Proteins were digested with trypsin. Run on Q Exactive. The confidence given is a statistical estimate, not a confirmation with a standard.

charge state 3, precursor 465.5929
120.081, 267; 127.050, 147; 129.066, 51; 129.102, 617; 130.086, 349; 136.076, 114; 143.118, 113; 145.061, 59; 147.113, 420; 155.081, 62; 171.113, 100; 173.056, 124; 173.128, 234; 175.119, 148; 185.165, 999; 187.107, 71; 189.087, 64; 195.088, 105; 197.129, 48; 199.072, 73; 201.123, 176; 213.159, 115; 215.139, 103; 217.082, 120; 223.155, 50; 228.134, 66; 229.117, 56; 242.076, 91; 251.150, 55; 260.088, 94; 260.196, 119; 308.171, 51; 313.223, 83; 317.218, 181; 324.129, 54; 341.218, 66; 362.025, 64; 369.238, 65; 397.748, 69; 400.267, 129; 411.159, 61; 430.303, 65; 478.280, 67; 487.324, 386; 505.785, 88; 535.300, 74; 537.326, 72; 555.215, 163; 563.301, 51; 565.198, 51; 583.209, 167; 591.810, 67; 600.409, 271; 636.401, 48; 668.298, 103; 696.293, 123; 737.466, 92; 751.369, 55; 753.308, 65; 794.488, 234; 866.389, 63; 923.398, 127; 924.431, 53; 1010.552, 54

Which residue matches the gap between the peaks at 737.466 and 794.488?
Difference 57.022, in line with glycine (G) (residue mass 57.021).

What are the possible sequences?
{"VIGDSEGHIGLGIK": "99%"}

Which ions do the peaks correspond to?
mz,ion
147.113,y1
260.196,y2
317.218,y3
430.303,y4
487.324,y5
600.409,y6
737.466,y7
369.238,y7^2
794.488,y8
397.748,y8^2
505.785,y10^2
563.301,y11^2
591.810,y12^2
213.159,b2
129.102,y1-18
130.086,y1-17
185.165,a2
143.118,int IG-28
145.061,int GD-28
171.113,int IG
173.056,int GD
189.087,int SE-28
195.088,int GH
199.072,int SE-18
217.082,int SE
223.155,int HI-28
228.134,int GLG
242.076,int GDS-18
251.150,int HI
260.088,int GDS
308.171,int GHI
324.129,int EGH
341.218,int IGLG

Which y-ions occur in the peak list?
y1, y2, y3, y4, y5, y6, y7, y8, y10, y11 and y12.

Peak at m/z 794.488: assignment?
The peak at m/z 794.488 belongs to y8, i.e. the last 8 residues (GHIGLGIK), charge 1+.

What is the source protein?
Small ribosomal subunit protein uS5 (AA0117_g2413, A0A177E3F8, Alternaria alternata), residues 110 to 123 (other genes whose proteins hold it: 1).

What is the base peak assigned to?
Ion: a2. m/z: 185.165. Corresponds to the first 2 residues (VI), charge 1+, minus CO.